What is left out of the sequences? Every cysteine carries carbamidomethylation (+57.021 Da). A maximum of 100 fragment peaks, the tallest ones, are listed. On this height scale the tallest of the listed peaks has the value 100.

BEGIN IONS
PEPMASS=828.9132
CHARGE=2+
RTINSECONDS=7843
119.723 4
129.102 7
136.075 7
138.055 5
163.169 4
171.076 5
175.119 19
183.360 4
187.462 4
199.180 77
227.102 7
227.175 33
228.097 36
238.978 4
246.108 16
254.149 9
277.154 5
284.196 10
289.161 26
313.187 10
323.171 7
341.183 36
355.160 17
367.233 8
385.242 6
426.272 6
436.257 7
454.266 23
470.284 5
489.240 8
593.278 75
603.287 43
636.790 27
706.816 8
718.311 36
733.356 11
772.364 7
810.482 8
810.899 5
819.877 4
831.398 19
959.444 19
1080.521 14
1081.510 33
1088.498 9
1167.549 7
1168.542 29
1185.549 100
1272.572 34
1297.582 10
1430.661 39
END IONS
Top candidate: ILGTSPEQIDNAENR
Estimated probability: 99%
Next best: none in contention
Theoretical neutral mass: 1655.8115 Da
Error: +0.2 ppm
Cleavages seen: 13 of 14
Residues the ladder does not order: A12-E13
Assigned peaks:
ion	m/z
y(1)	175.119
a(2)	199.180
int. PE	227.102
b(2)	227.175
int. GTS-18	228.097
int. GTS	246.108
b(3)	284.196
y(2)	289.161
int. PEQ	355.160
b(4)-18	367.233
b(4)	385.242
b(5)-18	454.266
y(4)	489.240
y(10)(2+)	593.278
y(5)	603.287
y(11)(2+)	636.790
y(13)-18(2+)	706.816
y(6)	718.311
y(14)(2+)	772.364
y(7)	831.398
y(8)	959.444
y(9)	1088.498
y(10)-18	1167.549
y(10)-17	1168.542
y(10)	1185.549
y(11)	1272.572
y(13)	1430.661

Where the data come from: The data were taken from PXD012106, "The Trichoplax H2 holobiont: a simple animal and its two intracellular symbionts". Derived from Trichoplax sp. H2. FASP digestion of pooled Trichoplax (10 or 30 animals), 0.8-3 ug peptide, nanoLC 75 cm C18 column with 460 min gradient, Q Exactive Plus. Conditions of this sample: material: whole animals. Digestion was done with trypsin. The technique used to fragment the peptides was HCD.